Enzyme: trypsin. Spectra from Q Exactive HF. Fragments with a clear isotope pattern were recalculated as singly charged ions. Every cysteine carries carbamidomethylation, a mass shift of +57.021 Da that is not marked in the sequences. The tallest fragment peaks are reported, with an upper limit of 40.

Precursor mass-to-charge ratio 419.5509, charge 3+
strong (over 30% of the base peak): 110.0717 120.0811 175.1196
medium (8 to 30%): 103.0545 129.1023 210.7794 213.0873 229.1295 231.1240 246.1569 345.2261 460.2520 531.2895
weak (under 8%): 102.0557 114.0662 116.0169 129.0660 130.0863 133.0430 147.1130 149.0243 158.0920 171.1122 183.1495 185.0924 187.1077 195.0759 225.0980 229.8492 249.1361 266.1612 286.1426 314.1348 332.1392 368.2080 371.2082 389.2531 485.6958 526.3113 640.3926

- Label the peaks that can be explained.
  110.0717 is immonium H, 120.0811 is immonium F, 158.0920 is y(1)-NH3, 171.1122 is internal VA, 175.1196 is y(1), 185.0924 is internal PD-CO, 213.0873 is internal PD, 229.1295 is y(2)-NH3, 246.1569 is y(2), 249.1361 is b(2)-NH3, 266.1612 is b(2), 286.1426 is internal ADV, 314.1348 is internal PDT, 345.2261 is y(3), 460.2520 is y(4), 531.2895 is y(5)

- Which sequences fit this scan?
  KHPDTFADVAR
Confidence: 99%